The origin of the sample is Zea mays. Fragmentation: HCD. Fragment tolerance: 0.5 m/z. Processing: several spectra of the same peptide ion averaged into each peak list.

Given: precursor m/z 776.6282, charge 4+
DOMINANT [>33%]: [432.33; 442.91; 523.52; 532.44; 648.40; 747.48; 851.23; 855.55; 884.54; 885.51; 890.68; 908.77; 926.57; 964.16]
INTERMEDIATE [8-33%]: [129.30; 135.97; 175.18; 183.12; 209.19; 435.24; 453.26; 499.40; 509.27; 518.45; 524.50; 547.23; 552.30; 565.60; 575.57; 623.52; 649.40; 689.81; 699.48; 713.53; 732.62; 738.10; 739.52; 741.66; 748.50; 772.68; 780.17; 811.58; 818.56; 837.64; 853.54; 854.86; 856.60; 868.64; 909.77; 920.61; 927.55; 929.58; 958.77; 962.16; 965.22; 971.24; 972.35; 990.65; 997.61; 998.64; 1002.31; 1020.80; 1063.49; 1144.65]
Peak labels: 175.18: y1 +R | 432.33: y4 +LSG | 547.23: y5 +D | 648.40: y6 +T | 747.48: y7 +V | 884.54: y8 +H | 442.91: y8++ | 997.61: y9 +I | 499.40: y9++ | 1144.65: y10 +F | 623.52: y11++ +T | 453.26: b4 | 552.30: b5 +V | 699.48: b6 +F | 926.57: b9 +GVA | 1063.49: b10 +H | 532.44: b10++ | 741.66: b14++ | 435.24: b4-H2O | 732.62: b14-H2O++ | 855.55: y15++ or b8 | 649.40: y6 M+1 | 748.50: y7 M+1 | 885.51: y8 M+1 | 927.55: b9 M+1 | 998.64: y9 M+1
ID: EGEHVFGVAHIFASFN[Deamidated]DTFIHVTDLSGR, near certain, 99%
Modified residues: deamidation on N16 | Calculated monoisotopic mass: 3102.4835 Da | Matched intensity: 50% | Cleavages seen: 15 of 27 | Protein's organism: Zea mays | Order not shown by the fragments: E1-H4, G7-A9, I11-S14, F15-D17, L25-G27